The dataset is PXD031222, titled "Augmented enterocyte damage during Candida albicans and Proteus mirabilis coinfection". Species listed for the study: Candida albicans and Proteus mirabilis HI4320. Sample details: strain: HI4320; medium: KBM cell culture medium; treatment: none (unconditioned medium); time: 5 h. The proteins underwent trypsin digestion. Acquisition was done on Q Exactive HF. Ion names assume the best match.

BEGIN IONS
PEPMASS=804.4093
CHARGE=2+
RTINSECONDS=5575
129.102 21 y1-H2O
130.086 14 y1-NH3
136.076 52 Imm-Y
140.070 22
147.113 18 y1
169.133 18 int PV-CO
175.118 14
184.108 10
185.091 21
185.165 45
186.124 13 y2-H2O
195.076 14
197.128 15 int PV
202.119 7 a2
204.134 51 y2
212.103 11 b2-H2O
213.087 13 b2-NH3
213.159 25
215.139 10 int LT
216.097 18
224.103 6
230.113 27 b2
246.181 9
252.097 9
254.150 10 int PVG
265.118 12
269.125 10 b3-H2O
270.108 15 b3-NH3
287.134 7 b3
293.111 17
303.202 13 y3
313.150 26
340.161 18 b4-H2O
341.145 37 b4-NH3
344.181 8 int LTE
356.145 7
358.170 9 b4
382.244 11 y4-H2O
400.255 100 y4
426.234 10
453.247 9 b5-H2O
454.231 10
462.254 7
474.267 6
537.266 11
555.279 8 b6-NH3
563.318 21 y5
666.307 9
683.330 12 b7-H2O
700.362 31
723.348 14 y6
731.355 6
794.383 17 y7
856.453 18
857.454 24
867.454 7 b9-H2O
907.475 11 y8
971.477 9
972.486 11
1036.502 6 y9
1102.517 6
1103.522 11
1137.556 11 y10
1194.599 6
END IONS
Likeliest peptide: QTGALTELAC[+57.0215]YPVGK [secure]
Modified residues: carbamidomethylation on C10 | Chemical formula: C70H114N18O23S | Theoretical neutral mass: 1606.8025 Da | Error: +1.0 ppm | Backbone bonds with an ion: 13 of 14 | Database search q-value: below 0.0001 | Organism: Proteus mirabilis | Precursor neutral mass: 1606.804 Da | Order not shown by the fragments: Q1-T2
Likely interfering peptide: VLYEMDGVPEEVAR (2+, m/z 803.89): y1 175.118, b2 213.159, y4 474.267, y6 700.362, y8 856.453, y9 971.477, y10 1102.517